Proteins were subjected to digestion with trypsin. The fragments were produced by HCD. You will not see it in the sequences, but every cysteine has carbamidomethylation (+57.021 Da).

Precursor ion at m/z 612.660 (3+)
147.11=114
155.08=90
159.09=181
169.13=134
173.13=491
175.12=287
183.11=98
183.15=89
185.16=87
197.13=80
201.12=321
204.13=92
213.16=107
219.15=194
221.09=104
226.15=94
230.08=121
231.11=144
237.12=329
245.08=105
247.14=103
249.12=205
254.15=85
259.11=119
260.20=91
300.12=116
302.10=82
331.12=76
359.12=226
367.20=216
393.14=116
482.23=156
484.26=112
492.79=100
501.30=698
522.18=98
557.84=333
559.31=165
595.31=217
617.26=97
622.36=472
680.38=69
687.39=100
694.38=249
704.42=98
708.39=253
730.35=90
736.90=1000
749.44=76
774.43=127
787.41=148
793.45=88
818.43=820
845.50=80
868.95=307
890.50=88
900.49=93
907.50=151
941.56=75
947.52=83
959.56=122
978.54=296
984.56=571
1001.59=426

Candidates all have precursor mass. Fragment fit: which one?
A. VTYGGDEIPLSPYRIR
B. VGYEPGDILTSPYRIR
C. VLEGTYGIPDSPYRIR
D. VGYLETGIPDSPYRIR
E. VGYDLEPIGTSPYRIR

Answer: A, VTYGGDEIPLSPYRIR.

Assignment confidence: 99%
Fragment matches: 736.90 is y13²⁺; 818.43 is y14²⁺; 501.30 is y8²⁺; 984.56 is y8-NH3; 173.13 is a2; 622.36 is y10²⁺; 1001.59 is y8; 557.84 is y9²⁺; 201.12 is b2; 868.95 is y15²⁺; 175.12 is y1; 708.39 is y12²⁺; 359.12 is internal GGDE; 774.43 is y6-NH3; 230.08 is internal GGD; 393.14 is internal YGGD; 245.08 is internal DE; 221.09 is internal YG; 492.79 is y8-NH3²⁺; 687.39 is y5-NH3; 704.42 is y5; 183.11 is b2-H2O; 302.10 is internal GDE